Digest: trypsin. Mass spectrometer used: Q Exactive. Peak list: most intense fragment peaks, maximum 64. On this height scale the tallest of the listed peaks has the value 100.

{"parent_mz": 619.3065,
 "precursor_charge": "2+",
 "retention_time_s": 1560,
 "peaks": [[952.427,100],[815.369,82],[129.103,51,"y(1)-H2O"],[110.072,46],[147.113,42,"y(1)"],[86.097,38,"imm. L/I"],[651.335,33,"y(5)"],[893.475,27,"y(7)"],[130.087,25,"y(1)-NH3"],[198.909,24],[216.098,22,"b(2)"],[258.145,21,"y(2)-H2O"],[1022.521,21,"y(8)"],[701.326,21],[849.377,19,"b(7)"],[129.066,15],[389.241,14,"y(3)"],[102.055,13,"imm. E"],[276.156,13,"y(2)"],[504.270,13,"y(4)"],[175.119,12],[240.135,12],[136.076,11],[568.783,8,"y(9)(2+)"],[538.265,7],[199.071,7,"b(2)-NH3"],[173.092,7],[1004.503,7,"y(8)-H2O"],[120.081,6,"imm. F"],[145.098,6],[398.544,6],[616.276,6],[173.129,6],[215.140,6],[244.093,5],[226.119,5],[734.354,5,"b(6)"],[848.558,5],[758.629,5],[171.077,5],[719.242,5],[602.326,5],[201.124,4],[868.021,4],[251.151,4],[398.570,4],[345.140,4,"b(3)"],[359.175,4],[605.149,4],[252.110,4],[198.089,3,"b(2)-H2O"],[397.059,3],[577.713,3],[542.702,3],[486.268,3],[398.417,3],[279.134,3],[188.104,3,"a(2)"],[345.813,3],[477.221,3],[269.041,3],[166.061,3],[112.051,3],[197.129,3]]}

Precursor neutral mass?
1236.598 Da = 2 × (m/z − 1.00728).

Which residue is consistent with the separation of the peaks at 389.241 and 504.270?
The two peaks differ by 115.029; this matches aspartate (D), residue mass 115.027.

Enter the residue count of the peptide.
It has 10 residues.

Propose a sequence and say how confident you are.
TNENKFDIEK [almost certain]
Looks chimeric with: TAIHNYYAER, charge 2, m/z 619.30; its peaks: b(2) (173.092); y(1) (175.119); y(4) (538.265); y(5) (701.326); y(6) (815.369); y(7) (952.427)